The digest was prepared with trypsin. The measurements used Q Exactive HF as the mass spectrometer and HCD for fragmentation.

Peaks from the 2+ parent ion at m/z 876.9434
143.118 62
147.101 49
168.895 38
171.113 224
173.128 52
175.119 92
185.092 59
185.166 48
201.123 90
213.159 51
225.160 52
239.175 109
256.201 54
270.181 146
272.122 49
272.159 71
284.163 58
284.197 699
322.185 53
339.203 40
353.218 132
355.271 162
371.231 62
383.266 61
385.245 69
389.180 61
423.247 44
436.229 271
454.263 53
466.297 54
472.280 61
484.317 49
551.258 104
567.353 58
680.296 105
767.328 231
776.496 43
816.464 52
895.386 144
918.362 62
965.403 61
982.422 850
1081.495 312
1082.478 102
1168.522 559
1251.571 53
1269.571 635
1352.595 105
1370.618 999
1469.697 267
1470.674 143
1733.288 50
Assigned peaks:
y1 +R	175.119
y2 +F	322.185
y3 +N	436.229
y4 +D	551.258
y5 +E	680.296
y6 +S	767.328
y7 +Q	895.386
y8 +S	982.422
y9 +V	1081.495
y10 +S	1168.522
y11 +T	1269.571
y12 +T	1370.618
y13 +V	1469.697
b2 +IG	171.113
b3 +I	284.197
b4 +V	383.266
b5 +T	484.317
y8-NH3	965.403
y11-H2O	1251.571
y12-H2O	1352.595
b5-H2O	466.297
b6-H2O	567.353
a2	143.118
a3	256.201
a4	355.271
VT-CO internal	173.128
IV-CO internal	185.166
VT internal	201.123
IV internal	213.159
GIV internal	270.181
GIVT internal	371.231
Assignment: IGIVTTSVSQSEDNFR
Assignment confidence: very strong
Calculated mass: 1751.8690 Da; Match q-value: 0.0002; Termini: one end was not made by the enzyme; Stretches of unproven order: I1-G2